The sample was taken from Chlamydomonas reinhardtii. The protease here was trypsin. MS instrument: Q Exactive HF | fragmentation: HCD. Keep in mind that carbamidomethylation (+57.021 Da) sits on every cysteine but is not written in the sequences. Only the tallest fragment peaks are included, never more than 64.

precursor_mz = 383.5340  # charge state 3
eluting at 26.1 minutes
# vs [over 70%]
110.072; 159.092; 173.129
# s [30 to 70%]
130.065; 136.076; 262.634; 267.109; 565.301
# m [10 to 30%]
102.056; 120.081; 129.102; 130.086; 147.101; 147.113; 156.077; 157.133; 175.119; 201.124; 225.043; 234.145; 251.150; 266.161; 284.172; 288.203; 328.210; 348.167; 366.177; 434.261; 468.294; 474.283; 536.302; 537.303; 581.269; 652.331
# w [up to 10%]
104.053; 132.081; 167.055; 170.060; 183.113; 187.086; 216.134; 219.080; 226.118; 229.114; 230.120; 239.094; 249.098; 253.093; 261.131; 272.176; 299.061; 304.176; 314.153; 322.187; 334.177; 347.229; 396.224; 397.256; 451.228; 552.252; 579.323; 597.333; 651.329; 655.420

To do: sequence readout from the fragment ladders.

The precursor at m/z 383.5340 with charge 3+ has a neutral mass of 1147.580 Da.

Beginning at water plus a proton (19.018), read the y ions from the C-terminus:
y1 147.113: +128.095 = K
y2 284.172: +137.059 = H
y3 397.256: +113.084 = L/I
y4 468.294: +71.038 = A
y5 597.333: +129.039 = E
From: last y ion; to: whole peptide (MH+); difference: 551.25 = residues left unassigned

b series read N-terminus first; origin at a proton (1.007):
b2 267.109: +266.102 = a gap that could be E + H
b3 366.177: +99.068 = V
b4 552.252: +186.075 = W

Combined: {266.102}VWEALHK. These steps give only the mass of each gap. Leu and Ile weigh the same, so both are written L.

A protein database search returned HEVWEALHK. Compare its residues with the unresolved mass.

266.102 Da is HE, whose residues add up to 266.102.
The peptide's calculated mass is 1147.577 Da.

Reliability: 0.99
Ion assignments: [(147.113, "y1"), (284.172, "y2"), (397.256, "y3"), (468.294, "y4"), (597.333, "y5"), (267.109, "b2"), (366.177, "b3"), (552.252, "b4"), (129.102, "y1-18"), (130.086, "y1-17"), (266.161, "y2-18"), (579.323, "y5-18"), (249.098, "b2-18"), (348.167, "b3-18"), (322.187, "internal ALH"), (451.228, "internal EALH"), (102.056, "imm(E)"), (110.072, "imm(H)"), (159.092, "imm(W)")]